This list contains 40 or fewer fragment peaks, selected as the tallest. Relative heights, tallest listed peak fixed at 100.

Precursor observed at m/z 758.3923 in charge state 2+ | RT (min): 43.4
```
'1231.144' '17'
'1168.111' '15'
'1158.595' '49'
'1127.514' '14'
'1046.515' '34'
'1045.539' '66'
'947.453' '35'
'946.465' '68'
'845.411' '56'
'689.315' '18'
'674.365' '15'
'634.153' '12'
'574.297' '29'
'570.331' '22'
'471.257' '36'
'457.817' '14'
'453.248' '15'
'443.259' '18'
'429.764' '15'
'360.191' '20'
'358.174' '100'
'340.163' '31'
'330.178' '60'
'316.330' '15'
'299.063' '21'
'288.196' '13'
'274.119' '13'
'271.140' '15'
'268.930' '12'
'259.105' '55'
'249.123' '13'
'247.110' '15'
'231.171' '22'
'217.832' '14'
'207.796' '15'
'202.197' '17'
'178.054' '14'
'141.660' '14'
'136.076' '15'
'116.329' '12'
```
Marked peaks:
* 259.105 = b(4)
* 271.140 = internal GGGV
* 330.178 = a(5)
* 340.163 = b(5)-18
* 358.174 = b(5)
* 453.248 = b(6)-18
* 471.257 = b(6)
* 570.331 = b(7)
* 574.297 = y(7)
* 689.315 = y(8)
* 845.411 = y(10)
* 946.465 = y(11)
* 1045.539 = y(12)
* 1158.595 = y(13)
Peptide call: SGGGVIVTGVDGGGNAAK - 90%
Formula: C62H106N20O24
Cleavages seen: 7 of 17
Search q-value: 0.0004
Protein: Rubredoxin-like domain-containing protein (AXG93_1793s1390, A0A176WIP9)
Species: Marchantia polymorpha
Precursor neutral mass: 1514.770 Da
Order not shown by the fragments: S1-G4, G9-V10, G12-K18

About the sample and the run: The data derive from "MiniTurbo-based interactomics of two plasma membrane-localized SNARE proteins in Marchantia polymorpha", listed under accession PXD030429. This one is from Marchantia polymorpha. Enzymatic digestion was performed using trypsin. How were the spectra acquired? On Q Exactive, using HCD.